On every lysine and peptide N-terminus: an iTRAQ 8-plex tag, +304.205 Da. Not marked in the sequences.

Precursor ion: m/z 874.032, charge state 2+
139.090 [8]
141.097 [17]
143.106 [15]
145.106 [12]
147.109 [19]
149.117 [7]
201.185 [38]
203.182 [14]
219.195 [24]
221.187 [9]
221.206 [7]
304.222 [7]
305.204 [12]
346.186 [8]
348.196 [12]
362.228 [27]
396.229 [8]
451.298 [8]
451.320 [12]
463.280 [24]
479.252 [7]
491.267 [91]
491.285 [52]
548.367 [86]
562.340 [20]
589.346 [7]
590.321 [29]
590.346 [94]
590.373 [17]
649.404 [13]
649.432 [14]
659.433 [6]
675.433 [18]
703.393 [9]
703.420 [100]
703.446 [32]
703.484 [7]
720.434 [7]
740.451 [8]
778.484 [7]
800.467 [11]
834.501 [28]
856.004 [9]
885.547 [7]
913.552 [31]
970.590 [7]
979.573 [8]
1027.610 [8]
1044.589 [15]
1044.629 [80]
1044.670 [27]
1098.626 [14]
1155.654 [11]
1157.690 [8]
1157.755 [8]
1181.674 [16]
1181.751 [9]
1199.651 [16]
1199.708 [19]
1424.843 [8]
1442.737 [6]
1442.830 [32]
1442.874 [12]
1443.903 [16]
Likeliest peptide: GEVLPIGGATPK - 0.99
Calculated monoisotopic mass: 1746.0501 Da
Bonds covered: 11 of 11
Precursor neutral mass: 1746.049 Da
Residues the ladder does not order: none
Identified fragments: 362.228 is b1, 451.320 is y1, 463.280 is a2, 491.285 is b2, 548.367 is y2, 562.340 is a3, 590.346 is b3, 649.432 is y3, 675.433 is a4, 703.420 is b4, 720.434 is y4, 800.467 is b5, 834.501 is y6, 913.552 is b6, 970.590 is b7, 1027.610 is b8, 1044.629 is y8, 1098.626 is b9, 1157.690 is y9, 1181.674 is b10-H2O, 1199.708 is b10

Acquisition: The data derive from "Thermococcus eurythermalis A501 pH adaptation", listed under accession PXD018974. The sample is from Thermococcus eurythermalis. Experimental condition: strain: A501; material: cells; medium: Thermococcales rich medium; time: mid-exponential phase; mixed conditions: pH 4, pH 7 (control), pH 9; genome: CP008887-CP008888. The proteins were cleaved with trypsin. For these measurements the instrument was TripleTOF 5600.